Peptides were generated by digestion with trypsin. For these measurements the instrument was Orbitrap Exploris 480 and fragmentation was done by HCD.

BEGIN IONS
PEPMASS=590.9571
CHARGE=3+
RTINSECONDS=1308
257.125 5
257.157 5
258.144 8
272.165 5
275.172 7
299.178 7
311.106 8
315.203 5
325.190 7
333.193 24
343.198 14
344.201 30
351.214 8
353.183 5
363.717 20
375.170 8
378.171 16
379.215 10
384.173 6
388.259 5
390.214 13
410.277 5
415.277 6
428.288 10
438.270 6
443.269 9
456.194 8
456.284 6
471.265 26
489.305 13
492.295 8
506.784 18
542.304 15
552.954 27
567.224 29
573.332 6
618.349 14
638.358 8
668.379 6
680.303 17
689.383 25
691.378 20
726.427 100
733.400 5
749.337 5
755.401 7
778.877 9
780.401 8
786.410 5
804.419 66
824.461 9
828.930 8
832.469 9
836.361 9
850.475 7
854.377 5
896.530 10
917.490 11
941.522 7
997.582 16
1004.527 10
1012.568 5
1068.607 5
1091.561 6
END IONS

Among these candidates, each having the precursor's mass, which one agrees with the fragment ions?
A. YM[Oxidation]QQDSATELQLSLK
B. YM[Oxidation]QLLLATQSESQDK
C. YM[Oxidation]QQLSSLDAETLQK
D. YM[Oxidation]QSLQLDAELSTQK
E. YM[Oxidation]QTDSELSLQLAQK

C, sequence YM[Oxidation]QQLSSLDAETLQK. b and y ions matched: 2 for A, 1 for B, 13 for C, 3 for D and 2 for E.

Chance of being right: 0.99
Peak assignments: y2-NH3+ = 258.144 | y2+ = 275.172 | b2+ = 311.106 | b3-CH4SO+ = 375.170 | y3+ = 388.259 | y4+ = 489.305 | b4+ = 567.224 | y5+ = 618.349 | b5+ = 680.303 | y6+ = 689.383 | b6-H2O+ = 749.337 | y7-H2O+ = 786.410 | y7+ = 804.419 | b7-H2O+ = 836.361 | b7+ = 854.377 | y8+ = 917.490 | y9+ = 1004.527 | y10+ = 1091.561
Likely co-fragmented peptide: IATGLPVAQGVR, 2+, precursor 591.35. Ions: b4+ = 343.198 | b5+ = 456.284 | y7+ = 726.427 | y9+ = 896.530 | y10+ = 997.582